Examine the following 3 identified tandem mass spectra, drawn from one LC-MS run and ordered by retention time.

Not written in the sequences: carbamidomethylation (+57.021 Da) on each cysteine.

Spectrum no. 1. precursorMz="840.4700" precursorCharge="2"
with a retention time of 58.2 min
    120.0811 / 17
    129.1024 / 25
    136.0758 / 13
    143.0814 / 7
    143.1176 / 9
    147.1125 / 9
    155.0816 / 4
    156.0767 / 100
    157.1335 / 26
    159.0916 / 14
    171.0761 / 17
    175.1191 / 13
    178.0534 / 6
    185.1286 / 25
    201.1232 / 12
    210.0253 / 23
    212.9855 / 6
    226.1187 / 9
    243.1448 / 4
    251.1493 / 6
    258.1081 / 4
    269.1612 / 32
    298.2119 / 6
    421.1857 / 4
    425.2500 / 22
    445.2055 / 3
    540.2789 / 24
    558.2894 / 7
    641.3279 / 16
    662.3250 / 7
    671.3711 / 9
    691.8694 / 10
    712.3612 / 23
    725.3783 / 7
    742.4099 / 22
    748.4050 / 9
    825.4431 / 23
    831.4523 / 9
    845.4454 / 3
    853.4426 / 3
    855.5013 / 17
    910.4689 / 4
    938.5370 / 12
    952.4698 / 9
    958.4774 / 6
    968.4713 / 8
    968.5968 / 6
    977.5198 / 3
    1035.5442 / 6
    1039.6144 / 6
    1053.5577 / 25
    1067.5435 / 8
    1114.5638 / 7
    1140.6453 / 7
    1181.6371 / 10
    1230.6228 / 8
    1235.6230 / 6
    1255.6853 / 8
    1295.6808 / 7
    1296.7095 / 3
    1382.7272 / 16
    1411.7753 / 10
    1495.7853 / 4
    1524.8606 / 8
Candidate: AIISNKDILATN(deam)GVIH 0.99
Ions assigned:
m/z 156.0767: y1
m/z 157.1335: a2
m/z 185.1286: b2
m/z 201.1232: IS internal
m/z 243.1448: NK internal
m/z 251.1493: y2-H2O
m/z 269.1612: y2
m/z 298.2119: b3
m/z 425.2500: y4
m/z 445.2055: SNKD internal
m/z 540.2789: y5
m/z 641.3279: y6
m/z 691.8694: y13++
m/z 712.3612: y7
m/z 725.3783: b7-NH3
m/z 742.4099: b7
m/z 748.4050: y14++
m/z 825.4431: y8
m/z 831.4523: parent-H2O++
m/z 855.5013: b8
m/z 938.5370: y9
m/z 1035.5442: y10-H2O
m/z 1039.6144: b10
m/z 1053.5577: y10
m/z 1140.6453: b11
m/z 1181.6371: y11
m/z 1255.6853: b12
m/z 1295.6808: y12
m/z 1382.7272: y13
m/z 1411.7753: b14
m/z 1524.8606: b15

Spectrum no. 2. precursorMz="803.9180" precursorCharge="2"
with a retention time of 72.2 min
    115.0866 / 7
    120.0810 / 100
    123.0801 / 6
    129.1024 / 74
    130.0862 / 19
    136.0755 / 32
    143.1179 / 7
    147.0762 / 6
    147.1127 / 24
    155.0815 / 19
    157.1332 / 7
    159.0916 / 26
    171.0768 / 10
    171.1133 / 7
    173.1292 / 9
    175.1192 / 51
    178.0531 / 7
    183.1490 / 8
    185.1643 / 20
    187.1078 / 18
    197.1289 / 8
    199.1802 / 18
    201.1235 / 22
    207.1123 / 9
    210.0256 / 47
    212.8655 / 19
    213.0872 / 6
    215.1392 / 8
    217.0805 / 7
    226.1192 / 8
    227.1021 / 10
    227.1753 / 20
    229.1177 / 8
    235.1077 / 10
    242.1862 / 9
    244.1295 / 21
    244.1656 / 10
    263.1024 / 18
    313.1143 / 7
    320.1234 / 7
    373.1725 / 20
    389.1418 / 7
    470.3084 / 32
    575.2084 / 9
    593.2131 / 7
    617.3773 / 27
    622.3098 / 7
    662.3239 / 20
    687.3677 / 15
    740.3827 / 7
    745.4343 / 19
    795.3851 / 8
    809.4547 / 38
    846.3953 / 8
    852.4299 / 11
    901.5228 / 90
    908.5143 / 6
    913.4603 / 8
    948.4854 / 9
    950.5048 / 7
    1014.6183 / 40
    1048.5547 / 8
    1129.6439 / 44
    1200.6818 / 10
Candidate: FDGSAN(deam)LVGQFPVVR 0.99
Ions assigned:
m/z 120.0810: immonium F
m/z 175.1192: y1
m/z 235.1077: a2
m/z 263.1024: b2
m/z 320.1234: b3
m/z 389.1418: b4-H2O
m/z 470.3084: y4
m/z 575.2084: b6-H2O
m/z 593.2131: b6
m/z 617.3773: y5
m/z 745.4343: y6
m/z 901.5228: y8
m/z 1014.6183: y9
m/z 1129.6439: y10
m/z 1200.6818: y11

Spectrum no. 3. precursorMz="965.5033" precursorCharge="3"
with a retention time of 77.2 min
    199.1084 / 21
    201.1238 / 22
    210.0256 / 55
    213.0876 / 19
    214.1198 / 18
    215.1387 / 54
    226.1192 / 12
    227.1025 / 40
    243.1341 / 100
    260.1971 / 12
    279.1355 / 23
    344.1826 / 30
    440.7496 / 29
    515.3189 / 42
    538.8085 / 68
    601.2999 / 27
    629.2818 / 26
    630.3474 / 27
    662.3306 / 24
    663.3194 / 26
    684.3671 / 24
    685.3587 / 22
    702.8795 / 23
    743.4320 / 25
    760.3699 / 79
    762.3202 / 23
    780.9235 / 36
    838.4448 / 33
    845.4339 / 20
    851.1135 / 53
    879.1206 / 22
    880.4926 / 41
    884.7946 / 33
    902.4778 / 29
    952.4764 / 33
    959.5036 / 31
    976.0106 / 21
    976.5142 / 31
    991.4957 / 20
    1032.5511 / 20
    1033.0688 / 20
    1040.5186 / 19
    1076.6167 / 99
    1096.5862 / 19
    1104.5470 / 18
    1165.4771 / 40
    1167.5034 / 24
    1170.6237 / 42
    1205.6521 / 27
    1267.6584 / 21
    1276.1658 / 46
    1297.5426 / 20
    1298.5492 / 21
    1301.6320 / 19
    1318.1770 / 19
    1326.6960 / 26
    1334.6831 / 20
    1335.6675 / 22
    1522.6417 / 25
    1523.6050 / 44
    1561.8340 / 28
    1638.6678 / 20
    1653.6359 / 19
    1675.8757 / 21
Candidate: LETPDFQLFKN(deam)GVAQEPVHLDSPAIK 0.95
Ions assigned:
m/z 199.1084: TP internal
m/z 213.0876: PD internal
m/z 215.1387: a2
m/z 227.1025: EP internal
m/z 243.1341: b2
m/z 260.1971: y2
m/z 344.1826: b3
m/z 440.7496: y8++
m/z 515.3189: y5
m/z 538.8085: y10++
m/z 601.2999: PDFQL internal
m/z 630.3474: y6
m/z 702.8795: y13++
m/z 743.4320: y7
m/z 780.9235: y15++
m/z 838.4448: y16++
m/z 845.4339: b15++
m/z 851.1135: y23+++
m/z 880.4926: y8
m/z 884.7946: y24+++
m/z 902.4778: y17++
m/z 959.5036: parent-H2O+++
m/z 976.0106: y18++
m/z 976.5142: y18++ isotope
m/z 1032.5511: y19++
m/z 1076.6167: y10
m/z 1096.5862: y20++
m/z 1205.6521: y11
m/z 1267.6584: y23-NH3++
m/z 1276.1658: y23++
m/z 1318.1770: b24++
m/z 1326.6960: y24++
m/z 1334.6831: b11
m/z 1675.8757: y16

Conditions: In terms of species, the sample is from Homo sapiens. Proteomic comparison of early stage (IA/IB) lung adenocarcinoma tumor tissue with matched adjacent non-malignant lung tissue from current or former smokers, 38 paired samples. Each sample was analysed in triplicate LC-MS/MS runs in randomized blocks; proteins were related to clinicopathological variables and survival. Recorded for this sample: material: lung tissue; clinical group: adjacent non-malignant lung tissue; method: nanoLC-MS/MS, Q Exactive Plus, data-dependent, label-free. Fragmentation by HCD.